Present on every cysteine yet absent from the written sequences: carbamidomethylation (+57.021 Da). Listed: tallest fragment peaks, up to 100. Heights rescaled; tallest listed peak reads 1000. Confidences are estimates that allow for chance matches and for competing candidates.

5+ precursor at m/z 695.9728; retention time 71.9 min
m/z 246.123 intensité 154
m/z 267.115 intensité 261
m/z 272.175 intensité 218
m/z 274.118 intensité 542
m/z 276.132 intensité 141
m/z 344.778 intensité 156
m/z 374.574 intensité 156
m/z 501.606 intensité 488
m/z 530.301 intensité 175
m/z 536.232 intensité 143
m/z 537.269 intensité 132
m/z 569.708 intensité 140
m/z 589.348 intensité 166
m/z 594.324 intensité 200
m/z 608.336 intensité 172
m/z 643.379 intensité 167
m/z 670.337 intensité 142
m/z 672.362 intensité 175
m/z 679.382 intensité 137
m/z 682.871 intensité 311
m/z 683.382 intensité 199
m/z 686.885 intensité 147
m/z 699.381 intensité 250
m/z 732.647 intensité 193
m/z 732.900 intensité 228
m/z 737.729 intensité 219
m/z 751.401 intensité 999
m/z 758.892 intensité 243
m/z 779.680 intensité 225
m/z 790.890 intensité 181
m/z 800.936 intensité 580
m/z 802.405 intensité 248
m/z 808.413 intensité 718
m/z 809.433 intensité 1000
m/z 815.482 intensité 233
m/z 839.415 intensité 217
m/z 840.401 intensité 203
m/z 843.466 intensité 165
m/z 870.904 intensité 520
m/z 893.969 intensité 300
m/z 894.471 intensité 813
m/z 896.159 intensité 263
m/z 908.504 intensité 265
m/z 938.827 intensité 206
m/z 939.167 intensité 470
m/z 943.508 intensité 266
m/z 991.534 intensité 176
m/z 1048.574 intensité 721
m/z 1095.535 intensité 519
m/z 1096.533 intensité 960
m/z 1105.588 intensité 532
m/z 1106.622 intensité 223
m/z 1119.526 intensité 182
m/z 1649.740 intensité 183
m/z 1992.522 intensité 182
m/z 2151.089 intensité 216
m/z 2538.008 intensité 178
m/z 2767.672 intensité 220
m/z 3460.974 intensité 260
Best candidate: AGFSWIEVTFKNPLVWVHASPEHVVVTRNR (probable)
PTMs: none; Chemical formula: C162H243N45O41; Monoisotopic mass: 3474.8313 Da; Error: -1.1 ppm; Cleavages seen: 9 of 29; Source protein: Inter-alpha-trypsin inhibitor heavy chain H4 (ITIH4, Q14624); Position in protein: 778-807; Observed mass: 3474.828 Da; Order not shown by the fragments: A1-F3, S4-I6, E7-K11, P13-L14, A19-R30
Annotated peaks: y13++ at 751.401, y18++ at 1048.574, y14++ at 800.936, y19++ at 1105.588, y24+++ 13C at 939.167, y12++ at 682.871, y15++ at 893.969, y16++ at 943.508, y18+++ at 699.381, y24+++ at 938.827, y17-NH3++ at 991.534, b3 at 276.132

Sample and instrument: Organism of origin: Homo sapiens. Sample conditions: material: urine; method: MStern blot, Q Exactive, 75 min gradient, DDA. Proteins were digested with trypsin. Fragmentation by HCD.